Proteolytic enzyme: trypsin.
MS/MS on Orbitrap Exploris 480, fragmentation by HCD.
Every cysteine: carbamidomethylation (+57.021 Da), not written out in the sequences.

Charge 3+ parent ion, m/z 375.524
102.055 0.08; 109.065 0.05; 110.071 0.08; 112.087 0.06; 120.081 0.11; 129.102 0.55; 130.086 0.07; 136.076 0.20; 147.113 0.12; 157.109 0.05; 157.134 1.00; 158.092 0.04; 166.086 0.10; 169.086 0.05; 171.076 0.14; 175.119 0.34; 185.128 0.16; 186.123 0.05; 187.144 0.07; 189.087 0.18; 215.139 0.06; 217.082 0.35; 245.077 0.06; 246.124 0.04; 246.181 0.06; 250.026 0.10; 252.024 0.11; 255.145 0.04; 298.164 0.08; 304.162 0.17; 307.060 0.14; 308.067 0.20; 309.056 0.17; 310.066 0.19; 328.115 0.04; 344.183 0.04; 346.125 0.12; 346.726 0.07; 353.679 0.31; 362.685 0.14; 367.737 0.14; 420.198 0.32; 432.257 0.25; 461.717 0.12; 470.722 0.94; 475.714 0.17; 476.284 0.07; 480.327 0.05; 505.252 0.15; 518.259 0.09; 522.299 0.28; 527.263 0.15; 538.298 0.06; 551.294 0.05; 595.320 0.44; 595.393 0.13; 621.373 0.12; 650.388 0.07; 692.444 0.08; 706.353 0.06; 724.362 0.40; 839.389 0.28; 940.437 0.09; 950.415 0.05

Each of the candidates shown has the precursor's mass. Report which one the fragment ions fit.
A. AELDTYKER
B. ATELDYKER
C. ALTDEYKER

Candidate C: ALTDEYKER. The matched b and y ions number 6 for A, 6 for B and 13 for C.

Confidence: secure, 99%
Marked peaks:
157.134 → a(2)
470.722 → y(7) 2+
595.320 → y(4)
724.362 → y(5)
217.082 → internal TD
175.119 → y(1)
420.198 → y(6) 2+
353.679 → y(5)-H2O 2+
839.389 → y(6)
432.257 → y(3)
136.076 → imm(Y)
189.087 → internal TD-CO
304.162 → y(2)
185.128 → b(2)
527.263 → y(8) 2+
362.685 → y(5) 2+
346.125 → internal TDE
461.717 → y(7)-H2O 2+
518.259 → y(8)-H2O 2+
940.437 → y(7)
298.164 → y(4) 2+
102.055 → imm(E)
187.144 → internal LT-CO
215.139 → internal LT
706.353 → y(5)-H2O
245.077 → internal DE
112.087 → imm(R-NH3)
157.109 → y(1)-H2O
328.115 → internal TDE-H2O
158.092 → y(1)-NH3